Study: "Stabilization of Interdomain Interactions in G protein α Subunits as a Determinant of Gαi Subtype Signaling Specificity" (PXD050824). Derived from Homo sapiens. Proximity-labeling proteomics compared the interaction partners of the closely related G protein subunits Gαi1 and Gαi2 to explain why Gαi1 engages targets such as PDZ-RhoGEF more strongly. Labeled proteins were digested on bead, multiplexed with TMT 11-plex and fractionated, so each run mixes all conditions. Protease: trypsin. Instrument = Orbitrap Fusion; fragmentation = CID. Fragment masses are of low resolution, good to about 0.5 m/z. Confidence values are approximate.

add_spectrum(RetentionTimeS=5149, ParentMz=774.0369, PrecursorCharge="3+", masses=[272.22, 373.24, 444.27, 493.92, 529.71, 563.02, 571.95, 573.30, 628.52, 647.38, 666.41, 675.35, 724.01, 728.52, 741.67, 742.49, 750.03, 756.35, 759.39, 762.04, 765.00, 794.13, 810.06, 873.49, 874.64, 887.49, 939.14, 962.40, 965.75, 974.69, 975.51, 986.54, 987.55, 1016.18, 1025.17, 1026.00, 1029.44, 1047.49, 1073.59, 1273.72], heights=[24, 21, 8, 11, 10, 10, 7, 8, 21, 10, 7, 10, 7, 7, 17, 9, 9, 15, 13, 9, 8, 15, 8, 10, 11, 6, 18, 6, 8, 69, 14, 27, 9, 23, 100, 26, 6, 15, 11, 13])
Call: (+229.16)-SQDSPEISSLC(+57.02)QGEEATPR
Estimated confidence: 99%
Calculated monoisotopic mass: 2319.0852 Da | Protein's organism: Homo sapiens | Measured neutral mass: 2319.089 Da | Order taken from the database: S1-S4, P5-E6, S9-L10, P18-R19
Fragment ions:
272.22 → y2+
373.24 → y3+
444.27 → y4+
493.92 → b7++
573.30 → y5+
628.52 → b10-H2O++
647.38 → b4+
759.39 → y7+
810.06 → b13++
873.49 → b6+
874.64 → b14++
887.49 → y8+
939.14 → b15++
965.75 → b16-H2O++
974.69 → b16++
986.54 → b7+
987.55 → b7+ iso1
1016.18 → b17-H2O++
1025.17 → b17++
1029.44 → y9-H2O+
1047.49 → y9+
1073.59 → b8+
1273.72 → b10+